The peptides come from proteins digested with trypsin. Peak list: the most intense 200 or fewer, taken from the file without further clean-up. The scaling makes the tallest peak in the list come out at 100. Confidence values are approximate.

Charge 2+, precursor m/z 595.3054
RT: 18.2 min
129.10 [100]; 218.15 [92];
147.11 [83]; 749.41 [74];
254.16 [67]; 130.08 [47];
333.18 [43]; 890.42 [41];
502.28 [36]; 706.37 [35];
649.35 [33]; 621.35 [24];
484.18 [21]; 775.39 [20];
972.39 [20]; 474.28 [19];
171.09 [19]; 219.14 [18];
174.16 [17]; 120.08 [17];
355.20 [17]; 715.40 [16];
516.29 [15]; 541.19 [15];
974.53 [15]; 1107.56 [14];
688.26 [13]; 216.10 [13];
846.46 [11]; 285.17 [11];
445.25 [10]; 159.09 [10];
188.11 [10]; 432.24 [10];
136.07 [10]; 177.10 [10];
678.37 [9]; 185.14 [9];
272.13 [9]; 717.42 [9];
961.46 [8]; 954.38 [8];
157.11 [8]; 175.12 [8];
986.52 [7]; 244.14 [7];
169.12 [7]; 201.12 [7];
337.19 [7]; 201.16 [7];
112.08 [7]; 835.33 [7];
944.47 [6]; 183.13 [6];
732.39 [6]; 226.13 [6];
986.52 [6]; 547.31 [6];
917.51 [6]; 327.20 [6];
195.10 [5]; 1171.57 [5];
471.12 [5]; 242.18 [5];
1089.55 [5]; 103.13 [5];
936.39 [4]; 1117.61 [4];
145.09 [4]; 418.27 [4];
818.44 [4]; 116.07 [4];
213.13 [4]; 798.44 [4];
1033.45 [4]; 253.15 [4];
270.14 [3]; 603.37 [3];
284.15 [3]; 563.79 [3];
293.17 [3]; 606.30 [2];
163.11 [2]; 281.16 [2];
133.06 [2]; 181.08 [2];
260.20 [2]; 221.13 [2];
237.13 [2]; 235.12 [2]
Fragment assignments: y1 +K at 147.11, y2 +L at 260.20, y4 +SA at 418.27, y5 +E at 547.31, y7 +AV at 717.42, y8 +E at 846.46, y9 +A at 917.51, y10 +G at 974.53, b2 +NT at 216.10, a2 at 188.11
Likeliest peptide: NTGAEAVESALK
Certainty: 0.80
Could also be: nothing close